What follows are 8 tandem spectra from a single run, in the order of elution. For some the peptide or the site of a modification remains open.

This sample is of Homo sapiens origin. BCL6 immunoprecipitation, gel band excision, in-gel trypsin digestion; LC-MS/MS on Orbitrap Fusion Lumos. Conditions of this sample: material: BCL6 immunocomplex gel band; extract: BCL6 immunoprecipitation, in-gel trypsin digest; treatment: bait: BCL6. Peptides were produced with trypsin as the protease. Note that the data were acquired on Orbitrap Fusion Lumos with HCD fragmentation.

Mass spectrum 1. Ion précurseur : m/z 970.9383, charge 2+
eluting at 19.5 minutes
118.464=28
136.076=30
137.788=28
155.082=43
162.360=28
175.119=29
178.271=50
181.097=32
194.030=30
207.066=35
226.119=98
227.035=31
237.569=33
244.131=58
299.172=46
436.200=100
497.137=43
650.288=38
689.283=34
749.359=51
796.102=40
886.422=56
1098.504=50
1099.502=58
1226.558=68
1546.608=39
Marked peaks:
m/z 136.076: Imm-Y
m/z 155.082: b2-H2O+
m/z 175.119: y1+
m/z 226.119: b3-H2O+
m/z 244.131: b3+
m/z 436.200: y3+
m/z 650.288: y5+
m/z 749.359: y6+
m/z 886.422: y7+
m/z 1098.504: y9-CH4SO+
m/z 1099.502: y9-CH4SO+ M+1
m/z 1226.558: y10-CH4SO+
Proposed sequence: ATAMYLQM(ox)EHVVDTC(cam)R (likely, 80%) / ATAM(ox)YLQMEHVVDTC(cam)R (unlikely, 10%)
The site of the modification is ambiguous.
Organism: Homo sapiens

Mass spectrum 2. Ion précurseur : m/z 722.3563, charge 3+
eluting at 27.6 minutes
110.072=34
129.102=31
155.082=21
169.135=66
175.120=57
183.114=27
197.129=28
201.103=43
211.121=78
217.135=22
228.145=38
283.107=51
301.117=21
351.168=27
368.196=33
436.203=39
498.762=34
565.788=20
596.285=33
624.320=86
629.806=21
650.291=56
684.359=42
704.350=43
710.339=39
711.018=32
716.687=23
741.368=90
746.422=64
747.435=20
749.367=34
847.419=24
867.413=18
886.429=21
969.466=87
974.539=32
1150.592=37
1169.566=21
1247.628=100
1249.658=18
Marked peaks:
m/z 175.120: y1+
m/z 211.121: b2-NH3+
m/z 228.145: b2+
m/z 596.285: b11++
m/z 684.359: b6+
m/z 704.350: y13-NH3++
m/z 710.339: b13++
m/z 716.687: precursor-NH3+++
m/z 741.368: b7+
m/z 746.422: y7+
m/z 847.419: y16++
m/z 867.413: b16++
m/z 969.466: y18++
m/z 974.539: y9+
Proposed sequence: ARPFPDGLAEDIDKGEVSAR, carrying a sodium ion in place of a proton (+21.982 Da) at an undetermined site (possible, 40%) / something else (possible, 60%)

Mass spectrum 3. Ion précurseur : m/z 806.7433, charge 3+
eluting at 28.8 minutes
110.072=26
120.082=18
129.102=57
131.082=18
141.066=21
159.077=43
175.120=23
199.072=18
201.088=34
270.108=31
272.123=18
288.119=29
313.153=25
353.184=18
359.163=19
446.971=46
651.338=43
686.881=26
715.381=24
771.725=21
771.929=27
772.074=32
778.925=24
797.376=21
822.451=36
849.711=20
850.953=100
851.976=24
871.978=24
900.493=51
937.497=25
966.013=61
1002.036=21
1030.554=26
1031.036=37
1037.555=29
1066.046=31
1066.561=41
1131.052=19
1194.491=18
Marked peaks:
m/z 120.082: Imm-F
m/z 131.082: a2+
m/z 141.066: b2-H2O+
m/z 159.077: b2+
m/z 175.120: y1+
m/z 201.088: EA internal
m/z 270.108: b3-H2O+
m/z 288.119: b3+
m/z 359.163: b4+
m/z 651.338: y10++
m/z 715.381: y11++
m/z 771.929: y12++
m/z 850.953: y14++
m/z 900.493: y15++
m/z 966.013: y16++
m/z 1030.554: y17++
m/z 1066.046: y18++
Proposed sequence: ASEAEMVSAIKPPRE(cam)EFLNSR (unlikely, 35%) / ASEAEMVSAIKPPREE(cam)FLNSR (unlikely, 35%) / something else (unlikely, 30%)
The site of the modification is ambiguous.

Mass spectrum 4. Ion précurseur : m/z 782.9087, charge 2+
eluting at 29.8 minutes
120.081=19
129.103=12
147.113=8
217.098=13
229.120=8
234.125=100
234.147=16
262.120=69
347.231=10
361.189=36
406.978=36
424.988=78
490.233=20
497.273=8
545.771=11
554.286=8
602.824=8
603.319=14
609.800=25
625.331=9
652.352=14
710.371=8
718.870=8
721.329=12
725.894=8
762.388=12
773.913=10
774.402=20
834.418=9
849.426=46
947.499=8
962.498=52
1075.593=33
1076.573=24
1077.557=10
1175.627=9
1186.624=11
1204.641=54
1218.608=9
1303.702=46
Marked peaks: none made
Proposed sequence: unknown

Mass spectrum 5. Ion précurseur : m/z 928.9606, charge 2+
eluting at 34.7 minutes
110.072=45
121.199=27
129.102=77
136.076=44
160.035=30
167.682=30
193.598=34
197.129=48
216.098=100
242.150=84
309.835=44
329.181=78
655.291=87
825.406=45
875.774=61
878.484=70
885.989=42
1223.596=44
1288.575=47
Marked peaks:
m/z 129.102: y1-H2O+
m/z 136.076: Imm-Y
m/z 242.150: b2+
m/z 329.181: b3+
m/z 655.291: y6+
m/z 825.406: y8+
Proposed sequence: IQSLQLEGYGIGAGYC(cam)K (likely, 75%) / something else (unlikely, 25%)

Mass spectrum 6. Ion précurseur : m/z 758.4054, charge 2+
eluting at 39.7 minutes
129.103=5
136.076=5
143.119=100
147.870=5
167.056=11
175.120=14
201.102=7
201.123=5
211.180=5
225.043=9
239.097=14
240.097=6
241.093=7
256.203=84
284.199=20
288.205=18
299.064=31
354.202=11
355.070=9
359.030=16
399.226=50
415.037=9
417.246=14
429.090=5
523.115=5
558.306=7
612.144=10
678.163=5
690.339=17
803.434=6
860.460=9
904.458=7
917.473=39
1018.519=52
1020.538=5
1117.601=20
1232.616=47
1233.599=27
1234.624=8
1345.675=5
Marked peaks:
m/z 143.119: a1+
m/z 175.120: y1+
m/z 201.123: VT internal
m/z 256.203: a2+
m/z 284.199: b2+
m/z 288.205: y2+
m/z 399.226: b3+
m/z 417.246: y3+
m/z 690.339: y6+
m/z 803.434: y7+
m/z 860.460: y8+
m/z 917.473: y9+
m/z 1018.519: y10+
m/z 1117.601: y11+
m/z 1232.616: y12+
Proposed sequence: (cam)-LLDVTGGLGTDELR (likely, 65%) / something else (unlikely, 35%)

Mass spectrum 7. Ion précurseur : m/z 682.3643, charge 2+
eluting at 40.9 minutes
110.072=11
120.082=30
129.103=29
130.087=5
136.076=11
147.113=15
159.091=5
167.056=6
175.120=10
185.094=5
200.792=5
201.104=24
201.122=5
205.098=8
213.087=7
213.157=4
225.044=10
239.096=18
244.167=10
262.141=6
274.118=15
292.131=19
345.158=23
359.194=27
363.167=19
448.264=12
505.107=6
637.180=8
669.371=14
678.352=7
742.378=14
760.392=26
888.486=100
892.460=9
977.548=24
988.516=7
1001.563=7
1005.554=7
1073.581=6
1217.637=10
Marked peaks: none made
Proposed sequence: no confident match

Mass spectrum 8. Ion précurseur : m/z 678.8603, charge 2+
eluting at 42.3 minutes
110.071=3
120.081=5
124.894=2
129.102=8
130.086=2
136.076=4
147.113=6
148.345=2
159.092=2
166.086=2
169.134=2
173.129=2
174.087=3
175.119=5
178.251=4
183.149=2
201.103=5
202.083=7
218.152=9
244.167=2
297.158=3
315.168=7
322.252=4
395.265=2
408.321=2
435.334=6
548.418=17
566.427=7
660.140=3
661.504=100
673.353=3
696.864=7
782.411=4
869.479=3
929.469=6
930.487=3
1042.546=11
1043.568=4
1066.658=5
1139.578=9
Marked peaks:
m/z 120.081: Imm-F
m/z 129.102: y1-H2O+
m/z 130.086: y1-NH3+
m/z 147.113: y1+
m/z 174.087: a2+
m/z 202.083: b2+
m/z 218.152: y2+
m/z 297.158: b3-H2O+
m/z 315.168: b3+
m/z 782.411: y7+
m/z 929.469: y8+
m/z 1042.546: y9+
m/z 1139.578: b10+
Proposed sequence: NSILFLNSLDAK plus a sodium ion in place of a proton (+21.982 Da), site not determined (probable, 90%)
Organism: Homo sapiens